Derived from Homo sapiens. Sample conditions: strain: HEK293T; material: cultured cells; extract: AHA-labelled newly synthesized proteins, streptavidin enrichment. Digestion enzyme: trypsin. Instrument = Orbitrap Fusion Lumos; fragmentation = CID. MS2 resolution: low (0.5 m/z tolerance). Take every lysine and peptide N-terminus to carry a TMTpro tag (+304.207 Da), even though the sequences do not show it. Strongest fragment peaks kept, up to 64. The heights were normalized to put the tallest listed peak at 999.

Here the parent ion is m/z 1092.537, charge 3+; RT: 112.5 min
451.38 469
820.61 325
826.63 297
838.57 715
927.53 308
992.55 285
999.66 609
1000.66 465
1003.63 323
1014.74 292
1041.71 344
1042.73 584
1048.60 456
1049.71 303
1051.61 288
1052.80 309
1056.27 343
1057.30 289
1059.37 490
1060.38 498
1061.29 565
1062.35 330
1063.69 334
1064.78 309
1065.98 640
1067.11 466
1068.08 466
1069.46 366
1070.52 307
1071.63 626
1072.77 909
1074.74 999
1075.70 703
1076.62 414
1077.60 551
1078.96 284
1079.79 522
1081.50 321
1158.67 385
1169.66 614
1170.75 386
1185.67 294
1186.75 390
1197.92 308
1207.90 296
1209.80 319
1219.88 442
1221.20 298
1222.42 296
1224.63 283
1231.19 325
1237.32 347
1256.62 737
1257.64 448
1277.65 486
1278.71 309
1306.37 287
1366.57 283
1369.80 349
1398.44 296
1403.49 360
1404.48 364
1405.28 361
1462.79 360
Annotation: 999.66 (y8), 1169.66 (y10 +GL), 1256.62 (y11 +S), 1369.80 (y12 +L), 1219.88 (y21 2+), 838.57 (b4), 1063.69 (b6 +PQ), 1462.79 (b10), 1000.66 (y8 isotope), 1170.75 (y10 isotope), 1257.64 (y11 isotope)
Sequence: WVTFPQVDGQWEELSGLDEEQHSVR (0.90)
Mods: only the fixed ones
Formula: C140[13C]7H216N36[15N]2O47
Backbone bonds with an ion: 7 of 24
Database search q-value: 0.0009
Protein: Ephrin type-B receptor 4 (EPHB4, P54760)
Neutral mass: 3274.589 Da
Stretches of unproven order: W1-F4, P5-Q6, V7-Q10, W11-E13, G16-L17, D18-R25